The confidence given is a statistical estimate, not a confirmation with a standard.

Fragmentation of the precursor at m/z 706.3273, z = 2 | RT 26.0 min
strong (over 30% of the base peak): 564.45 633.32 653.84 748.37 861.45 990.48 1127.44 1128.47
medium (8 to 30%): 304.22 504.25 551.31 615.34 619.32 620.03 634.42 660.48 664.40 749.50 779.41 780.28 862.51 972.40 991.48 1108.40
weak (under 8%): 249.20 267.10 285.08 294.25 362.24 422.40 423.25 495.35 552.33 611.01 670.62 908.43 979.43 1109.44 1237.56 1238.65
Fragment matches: y9 1127.44; y9++ 564.45; y7 861.45; y8 990.48; y5 633.32; y9 isotope 1128.47; y6 748.37; b6 779.41; y2 304.22; b4 551.31; b10++ or y10-H2O++ 619.32; y8 isotope 991.48; y4 504.25; b9 1108.40; y7 isotope 862.51; b5 664.40; y5 isotope 634.42; y8-H2O 972.40; y5-H2O 615.34; y6 isotope 749.50; b6 isotope 780.28; b2 285.08; b7 908.43; b2-H2O 267.10; b8 979.43; b4 isotope 552.33
ID: (cam)-VQHELDEAEER 70% or none of these 30%
Precursor neutral mass: 1410.640 Da

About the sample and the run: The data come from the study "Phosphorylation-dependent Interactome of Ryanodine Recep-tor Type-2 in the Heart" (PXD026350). Species of origin: Mus musculus. Conditions of this sample: material: heart ventricle lysate; treatment: no antibody (beads only). Digestion of the proteins employed trypsin. Tandem mass spectra were obtained on LTQ Orbitrap Discovery by means of CID fragmentation. Fragment masses are of low resolution, good to about 0.5 m/z.